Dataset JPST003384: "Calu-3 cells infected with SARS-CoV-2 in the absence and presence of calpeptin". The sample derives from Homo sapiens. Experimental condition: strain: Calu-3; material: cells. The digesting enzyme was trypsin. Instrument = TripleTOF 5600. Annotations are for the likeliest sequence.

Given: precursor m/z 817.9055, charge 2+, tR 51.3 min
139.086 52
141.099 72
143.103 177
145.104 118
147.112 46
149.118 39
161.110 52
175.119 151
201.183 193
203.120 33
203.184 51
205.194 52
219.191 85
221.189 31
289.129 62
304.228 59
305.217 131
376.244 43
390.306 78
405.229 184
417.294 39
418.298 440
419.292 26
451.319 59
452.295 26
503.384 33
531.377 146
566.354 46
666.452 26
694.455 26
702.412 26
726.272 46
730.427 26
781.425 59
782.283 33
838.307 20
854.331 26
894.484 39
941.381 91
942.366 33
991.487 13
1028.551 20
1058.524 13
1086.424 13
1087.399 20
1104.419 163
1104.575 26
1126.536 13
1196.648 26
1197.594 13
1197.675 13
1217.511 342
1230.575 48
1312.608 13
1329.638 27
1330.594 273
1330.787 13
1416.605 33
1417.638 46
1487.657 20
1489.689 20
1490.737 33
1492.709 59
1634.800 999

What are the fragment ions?
175.12 → y1+
405.23 → y3+
726.27 → y6+
854.33 → y7+
941.38 → y8+
1104.42 → y9+
1217.51 → y10+
418.30 → b1+
531.38 → b2+
694.46 → b3+
1058.52 → b6+
1230.58 → b8+
1329.64 → b9+
289.13 → y2-NH3+
1086.42 → y9-H2O+
1087.40 → y9-NH3+
1312.61 → b9-NH3+
390.31 → a1+
503.38 → a2+
666.45 → a3+
1634.80 → parent+

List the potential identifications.
(itraq8)-ILYSQC(mmts)GDVMR (99%)

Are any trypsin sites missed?
It has none.

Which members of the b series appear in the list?
b1, b2, b3, b6, b8 and b9.

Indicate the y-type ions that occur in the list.
y1, y3, y6, y7, y8, y9 and y10.

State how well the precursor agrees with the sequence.
Theoretical m/z = 817.9039, thus error = +1.9 ppm.